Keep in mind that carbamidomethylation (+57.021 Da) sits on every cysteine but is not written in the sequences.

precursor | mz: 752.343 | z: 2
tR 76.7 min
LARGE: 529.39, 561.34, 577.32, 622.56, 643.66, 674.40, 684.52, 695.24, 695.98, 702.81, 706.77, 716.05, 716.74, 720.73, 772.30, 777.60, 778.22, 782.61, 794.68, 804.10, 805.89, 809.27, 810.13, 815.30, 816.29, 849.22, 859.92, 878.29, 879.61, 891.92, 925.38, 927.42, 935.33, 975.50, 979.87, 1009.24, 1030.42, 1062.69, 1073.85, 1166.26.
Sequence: unassigned
Measured neutral mass: 1502.671 Da

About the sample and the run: Sampled organism(s): Homo sapiens. Sample details: material: blood plasma, immunodepleted of 14 abundant proteins. The protease used was trypsin. Spectra were recorded on LTQ Orbitrap Elite using CID fragmentation. Expect fragment mass errors of up to 0.5 m/z.